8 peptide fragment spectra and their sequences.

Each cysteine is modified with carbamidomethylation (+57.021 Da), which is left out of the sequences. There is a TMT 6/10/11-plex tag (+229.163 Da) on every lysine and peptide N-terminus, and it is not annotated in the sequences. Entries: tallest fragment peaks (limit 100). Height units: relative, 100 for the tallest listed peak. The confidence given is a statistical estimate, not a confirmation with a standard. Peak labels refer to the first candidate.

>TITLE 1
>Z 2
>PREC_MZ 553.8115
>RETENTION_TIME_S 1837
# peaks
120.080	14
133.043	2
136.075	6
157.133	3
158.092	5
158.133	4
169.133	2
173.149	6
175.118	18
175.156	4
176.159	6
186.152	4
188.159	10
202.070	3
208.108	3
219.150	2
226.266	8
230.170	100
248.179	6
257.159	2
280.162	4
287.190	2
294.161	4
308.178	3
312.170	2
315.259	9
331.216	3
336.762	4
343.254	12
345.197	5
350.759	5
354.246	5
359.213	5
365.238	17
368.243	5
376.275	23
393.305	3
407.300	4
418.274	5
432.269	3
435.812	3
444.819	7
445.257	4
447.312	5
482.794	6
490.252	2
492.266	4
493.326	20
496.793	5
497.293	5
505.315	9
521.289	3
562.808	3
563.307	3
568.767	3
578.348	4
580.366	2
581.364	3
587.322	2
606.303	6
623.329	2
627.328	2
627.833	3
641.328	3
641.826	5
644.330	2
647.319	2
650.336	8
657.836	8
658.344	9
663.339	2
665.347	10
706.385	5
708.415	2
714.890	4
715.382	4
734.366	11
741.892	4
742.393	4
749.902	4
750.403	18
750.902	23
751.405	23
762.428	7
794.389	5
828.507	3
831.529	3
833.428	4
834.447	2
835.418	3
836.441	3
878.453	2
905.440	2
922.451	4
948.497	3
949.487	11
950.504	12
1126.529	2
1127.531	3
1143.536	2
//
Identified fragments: y1+ +R (175.118), y5++ (308.178), y6+ +F (762.428), b1+ +D (345.197), b2+ +F (492.266), b3+ +N (606.303), b4+ +Q (734.366), b5+ +V (833.428), y1-NH3+ (158.092), y2-NH3+ (257.159), imm F (120.080), intact tag (230.170)
Candidate: DFNQVVR [probable, 90%]
Molecular formula: C46[13C]4H80N13[15N]O14
Backbone bonds with an ion: 6 of 6
Stretches of unproven order: none

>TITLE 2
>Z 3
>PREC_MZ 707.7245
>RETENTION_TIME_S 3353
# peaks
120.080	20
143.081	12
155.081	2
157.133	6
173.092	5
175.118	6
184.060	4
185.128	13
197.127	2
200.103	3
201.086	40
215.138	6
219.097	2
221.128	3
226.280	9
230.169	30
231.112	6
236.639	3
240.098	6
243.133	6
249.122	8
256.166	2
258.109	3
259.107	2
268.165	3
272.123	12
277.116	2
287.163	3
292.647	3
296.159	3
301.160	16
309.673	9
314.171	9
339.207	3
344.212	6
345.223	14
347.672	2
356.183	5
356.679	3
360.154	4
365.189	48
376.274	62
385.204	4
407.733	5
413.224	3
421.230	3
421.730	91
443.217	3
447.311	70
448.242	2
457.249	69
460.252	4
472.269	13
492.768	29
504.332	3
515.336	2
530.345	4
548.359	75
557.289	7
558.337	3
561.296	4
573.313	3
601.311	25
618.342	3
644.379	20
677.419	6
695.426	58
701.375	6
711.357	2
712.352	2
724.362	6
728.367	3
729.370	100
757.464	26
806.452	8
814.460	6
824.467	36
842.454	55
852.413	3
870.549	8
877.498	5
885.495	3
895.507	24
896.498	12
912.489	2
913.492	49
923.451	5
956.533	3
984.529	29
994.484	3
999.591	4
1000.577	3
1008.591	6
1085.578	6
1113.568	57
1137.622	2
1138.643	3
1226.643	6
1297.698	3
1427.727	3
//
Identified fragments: y1+ +K (376.274), y2+ +A (447.311), y3+ +T (548.359), y4+ +F (695.426), y5+ +E (824.467), y6+ +A (895.507), y7+ +L (1008.591), y8+ +E (1137.622), b1+ +N (344.212), b2+ +Q (472.269), b3+ +E (601.311), b4+ +Q (729.370), b5+ +L (842.454), b6+ +A (913.492), b7+ +A (984.529), b8+ +E (1113.568), b9+ +L (1226.643), b10+ +A (1297.698), y3-H2O+ (530.345), y4-H2O+ (677.419), y4-H2O++ (339.207), y5-H2O+ (806.452), y6-H2O+ (877.498), b4-H2O+ (711.357), a3+ (573.313), a4+ (701.375), a5+ (814.460), a6+ (885.495), a7+ (956.533), a8+ (1085.578), int(AA) (143.081), int(TA-H2O) (155.081), int(LA-CO) (157.133), int(TA) (173.092), int(LA) (185.128), int(AE) (201.086), int(EL-CO) (215.138), int(FT-CO) (221.128), int(FT-H2O) (231.112), int(QE-H2O) (240.098), int(EL) (243.133), int(FT) (249.122), int(LAA) (256.166), int(QE) (258.109), int(EF-H2O) (259.107), int(AAE) (272.123), int(EF) (277.116), int(AEL-H2O) (296.159), int(AEL) (314.171), int(LAAE) (385.204), imm F (120.080), intact tag (230.169)
Candidate: NQEQLAAELAEFTAK [confident, 99%]
Molecular formula: C88[13C]8H155N21[15N]2O30
Backbone bonds with an ion: 14 of 14
Stretches of unproven order: none

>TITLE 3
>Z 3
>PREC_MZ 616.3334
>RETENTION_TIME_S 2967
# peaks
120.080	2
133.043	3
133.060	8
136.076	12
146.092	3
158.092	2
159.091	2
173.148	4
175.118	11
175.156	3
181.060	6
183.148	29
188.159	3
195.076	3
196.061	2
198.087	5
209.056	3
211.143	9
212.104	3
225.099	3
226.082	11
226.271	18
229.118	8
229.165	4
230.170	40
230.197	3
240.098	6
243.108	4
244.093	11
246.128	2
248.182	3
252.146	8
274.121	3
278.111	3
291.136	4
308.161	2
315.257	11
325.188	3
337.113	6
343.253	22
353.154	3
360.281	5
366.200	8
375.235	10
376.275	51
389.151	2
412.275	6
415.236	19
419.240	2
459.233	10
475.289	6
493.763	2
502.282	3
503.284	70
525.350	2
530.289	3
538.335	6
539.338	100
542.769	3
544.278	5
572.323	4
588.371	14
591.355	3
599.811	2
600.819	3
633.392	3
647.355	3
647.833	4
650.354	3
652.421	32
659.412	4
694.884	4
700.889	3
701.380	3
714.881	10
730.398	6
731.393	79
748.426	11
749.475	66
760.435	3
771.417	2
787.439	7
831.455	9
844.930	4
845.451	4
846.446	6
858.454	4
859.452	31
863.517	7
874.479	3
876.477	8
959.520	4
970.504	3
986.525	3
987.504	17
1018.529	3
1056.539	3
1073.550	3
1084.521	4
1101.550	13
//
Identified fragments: y1+ +R (175.118), y3+ +LM (419.240), y5+ +VE (647.355), y6+ +I (760.435), y8+ +EE (1018.529), y11++ +LTR (694.884), b2+ +ND (459.233), b3+ +L (572.323), b5++ +TR (415.236), b7++ +EE (544.278), b8++ +I (600.819), b9++ +V (650.354), b10++ +E (714.881), b11++ +L (771.417), y1-NH3+ (158.092), intact tag (230.170)
Candidate: NDLTREEIVELMR [probable, 90%]
Molecular formula: C75[13C]4H136N21[15N]O26S
Backbone bonds with an ion: 9 of 12
Stretches of unproven order: N1-D2, T4-R5

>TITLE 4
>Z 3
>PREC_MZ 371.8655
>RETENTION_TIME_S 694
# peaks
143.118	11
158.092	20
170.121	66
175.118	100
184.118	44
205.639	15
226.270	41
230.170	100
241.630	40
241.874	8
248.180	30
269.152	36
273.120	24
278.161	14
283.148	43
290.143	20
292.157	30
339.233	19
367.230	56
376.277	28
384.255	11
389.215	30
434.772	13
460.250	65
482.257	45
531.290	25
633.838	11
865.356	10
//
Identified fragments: y1+ +R (175.118), y2+ +D (290.143), y3+ +V (389.215), y4+ +A (460.250), y5+ +A (531.290), b1+ +H (367.230), b1++ (184.118), b2+ +D (482.257), b2++ (241.630), b3++ +T (292.157), y1-NH3+ (158.092), y2-NH3+ (273.120), b3-H2O++ (283.148), a1+ (339.233), intact tag (230.170)
Candidate: HDTAAVDR [confident, 99%]
Molecular formula: C43[13C]4H77N14[15N]O16
Backbone bonds with an ion: 7 of 7
Stretches of unproven order: none

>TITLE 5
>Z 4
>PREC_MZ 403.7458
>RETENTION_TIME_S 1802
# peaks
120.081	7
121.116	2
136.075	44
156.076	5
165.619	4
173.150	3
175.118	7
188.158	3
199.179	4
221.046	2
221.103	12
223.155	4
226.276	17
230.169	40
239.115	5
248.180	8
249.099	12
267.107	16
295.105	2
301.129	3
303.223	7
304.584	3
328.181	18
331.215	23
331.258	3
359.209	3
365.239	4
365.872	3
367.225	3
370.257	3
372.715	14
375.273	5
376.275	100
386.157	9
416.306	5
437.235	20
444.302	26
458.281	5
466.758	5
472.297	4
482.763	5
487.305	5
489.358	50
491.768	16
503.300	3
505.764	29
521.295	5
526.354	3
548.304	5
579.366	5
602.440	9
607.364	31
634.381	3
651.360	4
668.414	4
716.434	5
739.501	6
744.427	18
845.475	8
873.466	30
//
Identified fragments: y1+ +K (376.275), y2+ +I (489.358), y3+ +I (602.440), y4+ +H (739.501), y4++ (370.257), y6++ +HE (503.300), b1+ +T (331.215), b2+ +L (444.302), b3+ +Y (607.364), b4+ +H (744.427), b4++ (372.715), b5+ +E (873.466), b5++ (437.235), b6++ +H (505.764), a1+ (303.223), a2+ (416.306), a3+ (579.366), a5+ (845.475), int(HE-CO) (239.115), int(HE-H2O) (249.099), int(HE) (267.107), int(YH) (301.129), imm Y (136.075), intact tag (230.169)
Candidate: TLYHEHIIK [confident, 99%]
Molecular formula: C70[13C]8H124N16[15N]2O18
Backbone bonds with an ion: 8 of 8
Stretches of unproven order: none

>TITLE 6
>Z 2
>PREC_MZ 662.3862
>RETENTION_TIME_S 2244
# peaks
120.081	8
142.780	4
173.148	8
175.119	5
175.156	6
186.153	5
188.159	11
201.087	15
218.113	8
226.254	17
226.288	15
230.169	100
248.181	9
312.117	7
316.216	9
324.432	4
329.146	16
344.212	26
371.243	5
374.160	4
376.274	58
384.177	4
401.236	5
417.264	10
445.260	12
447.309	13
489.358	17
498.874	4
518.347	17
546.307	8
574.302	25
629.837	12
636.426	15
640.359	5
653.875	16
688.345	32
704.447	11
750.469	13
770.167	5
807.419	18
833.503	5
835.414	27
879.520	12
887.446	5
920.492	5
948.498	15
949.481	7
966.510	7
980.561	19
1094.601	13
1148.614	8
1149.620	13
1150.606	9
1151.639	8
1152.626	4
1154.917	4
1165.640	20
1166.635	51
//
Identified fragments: y1+ +K (376.274), y2+ +L (489.358), y3+ +F (636.426), y4+ +N (750.469), y5+ +E (879.520), y6+ +T (980.561), b1+ +N (344.212), b2+ +T (445.260), b3+ +E (574.302), b4+ +N (688.345), b5+ +F (835.414), b6+ +L (948.498), a1+ (316.216), a2+ (417.264), a3+ (546.307), a5+ (807.419), p-NH3++ (653.875), imm F (120.081), intact tag (230.169)
Candidate: NTENFLK [confident, 99%]
Molecular formula: C54[13C]8H100N12[15N]2O17
Backbone bonds with an ion: 6 of 6
Stretches of unproven order: none

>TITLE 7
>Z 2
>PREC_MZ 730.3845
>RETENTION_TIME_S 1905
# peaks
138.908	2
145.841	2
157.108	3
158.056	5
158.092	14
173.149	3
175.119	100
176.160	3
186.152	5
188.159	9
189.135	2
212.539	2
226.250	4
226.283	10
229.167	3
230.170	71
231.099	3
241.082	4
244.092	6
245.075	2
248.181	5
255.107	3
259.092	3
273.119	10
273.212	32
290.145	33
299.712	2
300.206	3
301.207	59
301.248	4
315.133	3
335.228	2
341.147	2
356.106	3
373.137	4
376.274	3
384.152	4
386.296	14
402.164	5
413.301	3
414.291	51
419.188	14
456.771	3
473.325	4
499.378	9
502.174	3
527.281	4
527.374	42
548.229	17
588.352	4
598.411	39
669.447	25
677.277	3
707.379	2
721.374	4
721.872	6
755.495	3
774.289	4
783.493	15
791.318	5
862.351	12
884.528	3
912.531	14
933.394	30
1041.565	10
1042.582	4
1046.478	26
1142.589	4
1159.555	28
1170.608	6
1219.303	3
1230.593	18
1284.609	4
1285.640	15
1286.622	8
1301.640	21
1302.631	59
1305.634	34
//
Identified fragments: y1+ +R (175.119), y2+ +D (290.145), y3+ +E (419.188), y4+ +E (548.229), y5+ +E (677.277), y6+ +N (791.318), y7+ +A (862.351), y8+ +A (933.394), y9+ +L (1046.478), y10+ +L (1159.555), b1+ +A (301.207), b2+ +L (414.291), b3+ +L (527.374), b4+ +A (598.411), b5+ +A (669.447), b6+ +N (783.493), b7+ +E (912.531), b8+ +E (1041.565), b9+ +E (1170.608), b10+ +D (1285.640), y1-H2O+ (157.108), y1-NH3+ (158.092), y2-NH3+ (273.119), y3-NH3+ (402.164), y6-NH3+ (774.289), a1+ (273.212), a2+ (386.296), a3+ (499.378), a6+ (755.495), p-H2O++ (721.374), p-NH3++ (721.872), int(EE-CO) (231.099), int(EE-H2O) (241.082), int(NE) (244.092), int(ED) (245.075), int(EE) (259.092), int(NEE) (373.137), int(NEEE) (502.174), intact tag (230.170)
Candidate: ALLAANEEEDR [confident, 99%]
Molecular formula: C58[13C]4H103N16[15N]O23
Backbone bonds with an ion: 10 of 10
Stretches of unproven order: none

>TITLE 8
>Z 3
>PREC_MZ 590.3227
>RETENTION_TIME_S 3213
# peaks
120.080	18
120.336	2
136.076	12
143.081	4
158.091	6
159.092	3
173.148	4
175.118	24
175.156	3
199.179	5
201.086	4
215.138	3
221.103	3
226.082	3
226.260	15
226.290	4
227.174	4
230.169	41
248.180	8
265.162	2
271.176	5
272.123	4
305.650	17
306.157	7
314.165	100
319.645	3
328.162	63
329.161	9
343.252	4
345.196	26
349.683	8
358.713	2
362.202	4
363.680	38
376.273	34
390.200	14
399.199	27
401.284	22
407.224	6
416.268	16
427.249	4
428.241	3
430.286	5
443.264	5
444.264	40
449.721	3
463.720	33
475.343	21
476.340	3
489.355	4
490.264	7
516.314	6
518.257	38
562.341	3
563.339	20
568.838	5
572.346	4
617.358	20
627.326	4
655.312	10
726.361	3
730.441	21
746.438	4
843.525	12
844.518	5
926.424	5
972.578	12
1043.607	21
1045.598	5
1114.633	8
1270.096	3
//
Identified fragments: y1+ +R (175.118), y3+ +LL (401.284), y4+ +D (516.314), y5+ +T (617.358), y6+ +I (730.441), y7+ +I (843.525), y8+ +E (972.578), y9+ +A (1043.607), y10+ +A (1114.633), b1+ +C (390.200), b2+ +Q (518.257), b3+ +H (655.312), b3++ (328.162), b4+ +A (726.361), b4++ (363.680), b5++ +A (399.199), b6+ +E (926.424), b6++ (463.720), b9++ +IIT (627.326), y1-NH3+ (158.091), y2-NH3+ (271.176), b3-NH3++ (319.645), a1+ (362.202), a2+ (490.264), int(AA) (143.081), int(II-CO) (199.179), int(AE) (201.086), int(IT) (215.138), int(II) (227.174), int(AAE) (272.123), intact tag (230.169)
Candidate: CQHAAEIITDLLR [confident, 99%]
Molecular formula: C73[13C]4H130N21[15N]O23S
Backbone bonds with an ion: 11 of 12
Stretches of unproven order: none

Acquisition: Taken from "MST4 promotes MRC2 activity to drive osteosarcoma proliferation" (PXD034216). In terms of species, the sample is from Homo sapiens. The sample: strain: SaOS-2; material: osteosarcoma cells; tmt mix: MST4 overexpression and empty vector control, three replicates each. Peptides were produced with trypsin as the protease. Precursors were fragmented using HCD; instrument: Orbitrap Fusion.